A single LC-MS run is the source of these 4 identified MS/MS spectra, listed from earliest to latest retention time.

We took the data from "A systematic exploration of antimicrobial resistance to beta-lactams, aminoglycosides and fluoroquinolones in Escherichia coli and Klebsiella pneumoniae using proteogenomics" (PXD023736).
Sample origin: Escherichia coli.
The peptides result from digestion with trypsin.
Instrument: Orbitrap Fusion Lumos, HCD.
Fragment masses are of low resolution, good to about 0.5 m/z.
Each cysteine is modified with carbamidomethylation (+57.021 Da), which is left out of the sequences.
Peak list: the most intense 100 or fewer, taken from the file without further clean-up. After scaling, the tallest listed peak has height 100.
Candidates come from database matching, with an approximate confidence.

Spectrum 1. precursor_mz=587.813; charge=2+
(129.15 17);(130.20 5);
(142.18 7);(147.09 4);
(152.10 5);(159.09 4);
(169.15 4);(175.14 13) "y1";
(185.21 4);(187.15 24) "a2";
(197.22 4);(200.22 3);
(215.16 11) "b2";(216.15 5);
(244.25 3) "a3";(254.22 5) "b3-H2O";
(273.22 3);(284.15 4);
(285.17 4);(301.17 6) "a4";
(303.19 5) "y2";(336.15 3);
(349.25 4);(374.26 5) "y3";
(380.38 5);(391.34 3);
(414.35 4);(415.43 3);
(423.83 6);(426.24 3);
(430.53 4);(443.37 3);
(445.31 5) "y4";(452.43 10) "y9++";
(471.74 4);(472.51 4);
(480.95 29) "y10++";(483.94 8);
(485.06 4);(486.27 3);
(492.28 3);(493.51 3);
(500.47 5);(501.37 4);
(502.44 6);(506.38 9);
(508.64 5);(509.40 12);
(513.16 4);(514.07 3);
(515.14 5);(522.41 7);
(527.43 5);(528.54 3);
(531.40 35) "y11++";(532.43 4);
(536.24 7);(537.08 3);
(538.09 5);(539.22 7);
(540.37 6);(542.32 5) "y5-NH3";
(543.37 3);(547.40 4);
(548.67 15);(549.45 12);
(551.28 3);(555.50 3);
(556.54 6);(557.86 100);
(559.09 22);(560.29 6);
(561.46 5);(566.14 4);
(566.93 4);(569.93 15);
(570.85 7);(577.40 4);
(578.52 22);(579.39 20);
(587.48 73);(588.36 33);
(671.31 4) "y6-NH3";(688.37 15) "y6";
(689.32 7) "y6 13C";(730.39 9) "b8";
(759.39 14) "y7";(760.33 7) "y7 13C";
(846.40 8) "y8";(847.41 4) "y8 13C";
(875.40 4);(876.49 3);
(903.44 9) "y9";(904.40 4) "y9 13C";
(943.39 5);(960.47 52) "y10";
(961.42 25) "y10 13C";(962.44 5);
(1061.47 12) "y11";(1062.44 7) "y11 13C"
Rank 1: LTGGSAENAAKR [near certain, 99%]
Intensity explained: 35%
Bonds covered: 10 of 11
Residues whose order the peaks leave open: E7-N8

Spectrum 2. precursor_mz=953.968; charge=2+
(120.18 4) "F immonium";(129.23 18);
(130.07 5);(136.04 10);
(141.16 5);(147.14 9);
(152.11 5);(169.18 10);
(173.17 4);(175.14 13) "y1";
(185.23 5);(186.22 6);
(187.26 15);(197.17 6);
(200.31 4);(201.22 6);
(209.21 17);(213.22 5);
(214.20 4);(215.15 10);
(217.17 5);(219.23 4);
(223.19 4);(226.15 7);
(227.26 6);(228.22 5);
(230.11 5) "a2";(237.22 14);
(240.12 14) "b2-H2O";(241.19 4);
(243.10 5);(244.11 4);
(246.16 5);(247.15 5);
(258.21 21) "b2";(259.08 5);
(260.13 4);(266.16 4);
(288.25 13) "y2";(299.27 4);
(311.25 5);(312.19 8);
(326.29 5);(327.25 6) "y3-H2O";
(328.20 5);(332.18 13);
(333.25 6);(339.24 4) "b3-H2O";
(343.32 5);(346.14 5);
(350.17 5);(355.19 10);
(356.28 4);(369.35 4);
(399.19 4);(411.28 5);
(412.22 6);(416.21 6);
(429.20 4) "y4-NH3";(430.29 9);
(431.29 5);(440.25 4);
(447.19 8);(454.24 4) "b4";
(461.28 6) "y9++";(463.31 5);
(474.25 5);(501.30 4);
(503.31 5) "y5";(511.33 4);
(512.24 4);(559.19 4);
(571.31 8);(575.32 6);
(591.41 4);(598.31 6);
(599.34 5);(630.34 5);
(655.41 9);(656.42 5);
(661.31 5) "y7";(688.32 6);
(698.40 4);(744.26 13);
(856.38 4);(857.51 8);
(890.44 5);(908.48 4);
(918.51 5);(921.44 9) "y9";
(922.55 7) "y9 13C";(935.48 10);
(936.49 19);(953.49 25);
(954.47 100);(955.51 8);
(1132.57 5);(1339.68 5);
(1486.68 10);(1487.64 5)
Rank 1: EQVPAGEFQIM(ox)SAGTGIR [very likely, 90%]
Intensity explained: 15%
Bonds covered: 7 of 17
Protein: Quercetin 2,3-dioxygenase (yhhW, P58116)
Organism: Escherichia coli
Residues whose order the peaks leave open: E1-Q2, V3-P4, A5-Q9, I10-M11, S12-A13, G14-G16

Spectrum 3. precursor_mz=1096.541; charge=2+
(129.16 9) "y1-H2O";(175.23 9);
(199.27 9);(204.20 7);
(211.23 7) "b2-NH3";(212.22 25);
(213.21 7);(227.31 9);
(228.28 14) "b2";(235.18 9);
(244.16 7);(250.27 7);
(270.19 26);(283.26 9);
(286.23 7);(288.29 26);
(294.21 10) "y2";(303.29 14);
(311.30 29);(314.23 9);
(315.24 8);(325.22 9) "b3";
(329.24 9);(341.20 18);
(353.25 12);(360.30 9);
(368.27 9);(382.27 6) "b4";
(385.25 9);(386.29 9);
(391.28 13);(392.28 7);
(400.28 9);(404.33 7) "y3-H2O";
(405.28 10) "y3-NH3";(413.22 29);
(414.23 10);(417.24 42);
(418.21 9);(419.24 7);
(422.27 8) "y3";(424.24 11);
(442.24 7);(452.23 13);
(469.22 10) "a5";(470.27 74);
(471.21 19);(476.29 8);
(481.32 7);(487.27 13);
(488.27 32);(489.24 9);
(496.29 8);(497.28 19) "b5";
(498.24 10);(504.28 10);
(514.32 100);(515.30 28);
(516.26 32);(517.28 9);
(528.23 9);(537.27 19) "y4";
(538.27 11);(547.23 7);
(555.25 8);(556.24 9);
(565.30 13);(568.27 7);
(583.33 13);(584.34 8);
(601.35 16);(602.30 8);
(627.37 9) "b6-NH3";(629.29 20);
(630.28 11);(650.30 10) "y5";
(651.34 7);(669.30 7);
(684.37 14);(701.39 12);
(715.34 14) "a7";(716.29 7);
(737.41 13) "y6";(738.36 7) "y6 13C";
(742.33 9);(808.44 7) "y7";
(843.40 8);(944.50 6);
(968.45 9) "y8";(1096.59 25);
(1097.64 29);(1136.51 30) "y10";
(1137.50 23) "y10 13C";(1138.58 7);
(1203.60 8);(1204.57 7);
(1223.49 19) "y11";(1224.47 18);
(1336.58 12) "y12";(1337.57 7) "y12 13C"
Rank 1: VQPGDM(ox)VLLSPACASLDQFK [very likely, 90%]
Intensity explained: 21%
Bonds covered: 14 of 19
Protein: UDP-N-acetylmuramoylalanine--D-glutamate ligase (murD, Q8X9Y9)
Organism: Escherichia coli
Residues whose order the peaks leave open: V1-Q2, M6-L8, P11-A12, F19-K20

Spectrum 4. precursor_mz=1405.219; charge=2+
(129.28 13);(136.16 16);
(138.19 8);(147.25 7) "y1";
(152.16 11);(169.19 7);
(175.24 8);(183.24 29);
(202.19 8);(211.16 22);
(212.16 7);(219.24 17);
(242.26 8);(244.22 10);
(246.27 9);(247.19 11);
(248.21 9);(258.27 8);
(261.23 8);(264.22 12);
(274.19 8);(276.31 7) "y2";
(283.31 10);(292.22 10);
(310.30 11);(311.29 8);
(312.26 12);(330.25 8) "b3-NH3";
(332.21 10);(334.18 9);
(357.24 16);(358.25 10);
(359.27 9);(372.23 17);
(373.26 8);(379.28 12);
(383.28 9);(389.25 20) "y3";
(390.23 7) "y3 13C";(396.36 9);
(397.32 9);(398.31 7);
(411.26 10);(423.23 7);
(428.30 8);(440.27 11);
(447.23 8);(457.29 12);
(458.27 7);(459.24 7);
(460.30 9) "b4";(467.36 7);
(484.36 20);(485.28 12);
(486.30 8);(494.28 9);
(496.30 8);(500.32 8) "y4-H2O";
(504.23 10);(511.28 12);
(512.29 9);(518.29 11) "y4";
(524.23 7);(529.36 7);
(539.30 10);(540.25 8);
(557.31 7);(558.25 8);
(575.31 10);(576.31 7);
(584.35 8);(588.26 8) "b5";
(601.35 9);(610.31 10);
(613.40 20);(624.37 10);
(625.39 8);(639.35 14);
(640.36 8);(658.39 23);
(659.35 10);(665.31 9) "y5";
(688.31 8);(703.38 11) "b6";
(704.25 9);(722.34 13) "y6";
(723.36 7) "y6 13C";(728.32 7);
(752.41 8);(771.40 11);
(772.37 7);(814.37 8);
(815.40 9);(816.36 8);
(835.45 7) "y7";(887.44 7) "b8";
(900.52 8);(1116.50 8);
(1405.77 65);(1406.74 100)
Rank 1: KAM(ox)LQDIATLTGGTVISEEIGM(ox)ELEK [near certain, 99%]
Intensity explained: 12%
Bonds covered: 11 of 25
Protein: Chaperonin GroEL (groEL, P0A6F7)
Organism: Escherichia coli
Residues whose order the peaks leave open: K1-L4, I7-A8, T9-E19